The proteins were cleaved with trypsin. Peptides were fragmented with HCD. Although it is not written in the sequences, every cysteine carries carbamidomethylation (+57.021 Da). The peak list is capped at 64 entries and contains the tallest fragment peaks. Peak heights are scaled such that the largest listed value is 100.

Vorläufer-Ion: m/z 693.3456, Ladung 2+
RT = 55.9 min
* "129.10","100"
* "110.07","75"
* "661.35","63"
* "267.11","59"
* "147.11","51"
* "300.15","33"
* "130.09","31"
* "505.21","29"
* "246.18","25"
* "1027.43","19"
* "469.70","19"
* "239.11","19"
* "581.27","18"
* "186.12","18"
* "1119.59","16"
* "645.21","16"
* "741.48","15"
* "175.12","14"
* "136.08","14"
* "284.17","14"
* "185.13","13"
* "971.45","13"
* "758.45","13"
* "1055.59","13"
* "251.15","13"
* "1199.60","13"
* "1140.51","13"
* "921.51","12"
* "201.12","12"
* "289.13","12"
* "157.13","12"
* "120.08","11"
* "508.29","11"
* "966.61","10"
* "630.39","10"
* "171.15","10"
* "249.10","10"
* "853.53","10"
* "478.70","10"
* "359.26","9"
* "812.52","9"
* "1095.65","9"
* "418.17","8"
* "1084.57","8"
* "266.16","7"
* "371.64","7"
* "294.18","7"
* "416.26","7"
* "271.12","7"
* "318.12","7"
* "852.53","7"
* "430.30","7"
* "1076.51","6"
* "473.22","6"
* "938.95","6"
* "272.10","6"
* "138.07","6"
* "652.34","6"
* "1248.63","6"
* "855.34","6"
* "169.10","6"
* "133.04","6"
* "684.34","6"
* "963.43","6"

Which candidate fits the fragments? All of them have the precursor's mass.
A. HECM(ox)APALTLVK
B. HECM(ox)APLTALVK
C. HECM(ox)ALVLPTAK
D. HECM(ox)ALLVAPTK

Option B. Matching the b and y ions to the spectrum gives 12 for A, 15 for B, 7 for C and 7 for D.

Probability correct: 0.99
Identified fragments: 147.11 -> y1, 246.18 -> y2, 359.26 -> y3, 430.30 -> y4, 741.48 -> y7, 812.52 -> y8, 1119.59 -> y10, 1248.63 -> y11, 267.11 -> b2, 645.21 -> b5, 371.64 -> b6(2+), 855.34 -> b7, 478.70 -> b8(2+), 1027.43 -> b9, 1140.51 -> b10, 129.10 -> y1-18, 130.09 -> y1-17, 1055.59 -> y10-64, 249.10 -> b2-18, 469.70 -> b8-18(2+), 963.43 -> b9-64, 505.21 -> b9-18(2+), 1076.51 -> b10-64, 239.11 -> a2, 661.35 -> parent-64(2+), 684.34 -> parent-18(2+), 157.13 -> int. AL-28, 169.10 -> int. AP, 185.13 -> int. AL, 110.07 -> immonium H, 133.04 -> immonium C(cam)